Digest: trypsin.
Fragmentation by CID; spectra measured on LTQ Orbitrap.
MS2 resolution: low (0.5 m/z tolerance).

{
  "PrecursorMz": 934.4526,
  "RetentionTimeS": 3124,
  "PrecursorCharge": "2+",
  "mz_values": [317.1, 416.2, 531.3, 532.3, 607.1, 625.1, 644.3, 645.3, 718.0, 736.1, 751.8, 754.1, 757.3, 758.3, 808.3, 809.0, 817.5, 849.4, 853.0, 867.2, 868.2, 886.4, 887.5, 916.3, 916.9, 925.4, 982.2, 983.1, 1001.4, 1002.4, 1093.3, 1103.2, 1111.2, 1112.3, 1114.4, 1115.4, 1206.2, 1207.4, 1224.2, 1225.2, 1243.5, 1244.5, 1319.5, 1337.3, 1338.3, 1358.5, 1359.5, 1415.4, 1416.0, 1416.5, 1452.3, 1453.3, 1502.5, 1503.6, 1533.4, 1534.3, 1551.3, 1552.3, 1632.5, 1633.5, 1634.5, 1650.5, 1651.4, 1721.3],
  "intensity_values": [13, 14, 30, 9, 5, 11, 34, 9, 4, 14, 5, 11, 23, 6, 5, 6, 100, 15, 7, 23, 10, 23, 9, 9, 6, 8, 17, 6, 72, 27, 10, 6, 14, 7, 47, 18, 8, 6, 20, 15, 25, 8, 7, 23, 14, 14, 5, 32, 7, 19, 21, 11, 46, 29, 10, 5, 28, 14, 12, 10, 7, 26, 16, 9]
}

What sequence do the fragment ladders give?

Neutral mass 1866.891 Da (precursor m/z 934.4526, 2+).

Stepping through the y ions from the C-terminus, beginning from water plus a proton (19.018):
y? 317.1: +298.1 = a gap (residues unknown)
y? 416.2: +99.1 = V
y? 531.3: +115.1 = D
y? 644.3: +113.0 = L/I
y? 757.3: +113.0 = L/I
y? 886.4: +129.1 = E
y? 1001.4: +115.0 = D
y? 1114.4: +113.0 = L/I
y? 1243.5: +129.1 = E
y? 1358.5: +115.0 = D
y? 1415.4: +56.9 = G
y? 1502.5: +87.1 = S
Last y ion to whole peptide (MH+): 365.4 = a gap (residues unknown)

The b ladder begins at 1.007 (a proton) and is read from the N-terminus:
b? 625.1: +624.1 = a gap (residues unknown)
b? 754.1: +129.0 = E
b? 867.2: +113.1 = L/I
b? 982.2: +115.0 = D
b? 1111.2: +129.0 = E
b? 1224.2: +113.0 = L/I
b? 1337.3: +113.1 = L/I
b? 1452.3: +115.0 = D
b? 1551.3: +99.0 = V
b? 1650.5: +99.2 = V
Delta mass, final b ion to full peptide (MH+ minus water): 199.4 = maybe A + K/Q; order not shown

From these steps alone: {365.4}SGDELDELLDVV{199.4}. L = Leu or Ile.

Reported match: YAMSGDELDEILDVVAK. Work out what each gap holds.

The gap of 365.4 is YAM, calculated 365.141.
The gap of 199.4 is AK, calculated 199.132.
Whole peptide: calculated 1866.892 Da, measured 1866.891.

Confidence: 0.99
Identified fragments:
y3 317.1
y4 416.2
y5 531.3
y5 13C 532.3
b6-H2O 607.1
b6 625.1
y6 644.3
y6 13C 645.3
b7-H2O 736.1
y14++ 751.8
b7 754.1
y7 757.3
y7 13C 758.3
y15-H2O++ 808.3
y15++ 817.5
y16++ 853.0
b8 867.2
b8 13C 868.2
y8 886.4
y8 13C 887.5
parent-H2O++ 925.4
b9 982.2
b9 13C 983.1
y9 1001.4
y9 13C 1002.4
b10-H2O 1093.3
b10 1111.2
b10 13C 1112.3
y10 1114.4
y10 13C 1115.4
b11-H2O 1206.2
b11 1224.2
b11 13C 1225.2
y11 1243.5
y11 13C 1244.5
b12-H2O 1319.5
b12 1337.3
b12 13C 1338.3
y12 1358.5
y12 13C 1359.5
y13 1415.4
b13 1452.3
b13 13C 1453.3
y14 1502.5
y14 13C 1503.6
b14-H2O 1533.4
b14-H2O 13C 1534.3
b14 1551.3
b14 13C 1552.3
b15-H2O 1632.5
b15 1650.5
b15 13C 1651.4